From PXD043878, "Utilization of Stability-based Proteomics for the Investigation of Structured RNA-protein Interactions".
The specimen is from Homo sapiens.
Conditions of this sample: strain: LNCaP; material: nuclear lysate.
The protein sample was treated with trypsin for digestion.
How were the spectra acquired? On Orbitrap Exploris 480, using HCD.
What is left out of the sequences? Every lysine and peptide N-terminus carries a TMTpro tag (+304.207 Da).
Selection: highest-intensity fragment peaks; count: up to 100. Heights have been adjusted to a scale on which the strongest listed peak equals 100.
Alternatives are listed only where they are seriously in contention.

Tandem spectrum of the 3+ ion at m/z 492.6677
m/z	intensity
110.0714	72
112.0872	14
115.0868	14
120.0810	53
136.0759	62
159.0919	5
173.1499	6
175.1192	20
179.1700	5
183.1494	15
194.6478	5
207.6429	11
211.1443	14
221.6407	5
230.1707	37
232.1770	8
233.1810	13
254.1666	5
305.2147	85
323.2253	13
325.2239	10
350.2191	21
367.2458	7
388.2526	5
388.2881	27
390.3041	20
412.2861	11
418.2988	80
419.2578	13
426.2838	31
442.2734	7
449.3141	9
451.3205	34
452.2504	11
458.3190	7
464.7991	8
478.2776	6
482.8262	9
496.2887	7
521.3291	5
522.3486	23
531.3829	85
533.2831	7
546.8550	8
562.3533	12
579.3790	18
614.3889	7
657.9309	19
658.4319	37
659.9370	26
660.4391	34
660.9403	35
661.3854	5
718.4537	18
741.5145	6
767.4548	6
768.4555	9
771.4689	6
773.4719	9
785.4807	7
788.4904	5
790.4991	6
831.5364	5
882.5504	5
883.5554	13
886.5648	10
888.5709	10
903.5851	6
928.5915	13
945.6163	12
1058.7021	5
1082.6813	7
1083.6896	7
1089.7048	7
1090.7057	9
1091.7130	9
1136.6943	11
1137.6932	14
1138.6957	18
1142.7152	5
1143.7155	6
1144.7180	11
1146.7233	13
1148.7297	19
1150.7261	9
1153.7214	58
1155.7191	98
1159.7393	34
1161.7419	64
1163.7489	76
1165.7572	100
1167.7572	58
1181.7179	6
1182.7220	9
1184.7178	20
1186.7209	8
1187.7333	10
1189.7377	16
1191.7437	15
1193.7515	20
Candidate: LLPLRQK, uncertain, 50%; alternatively LIPLRQK, uncertain, 50%
The sequence fits with Ile and with Leu.
Observed mass: 1474.981 Da
Peak labels for the first candidate: {"305.2147": "whole tag", "531.3829": "b2", "418.2988": "b1", "451.3205": "y1", "390.3041": "a1", "579.3790": "y2", "718.4537": "y3-NH3", "112.0872": "imm. R-NH3", "928.5915": "y5-NH3", "945.6163": "y5", "562.3533": "y2-NH3", "449.3141": "b5 2+", "464.7991": "y5-NH3 2+", "741.5145": "b4", "1058.7021": "y6", "831.5364": "y4-NH3"}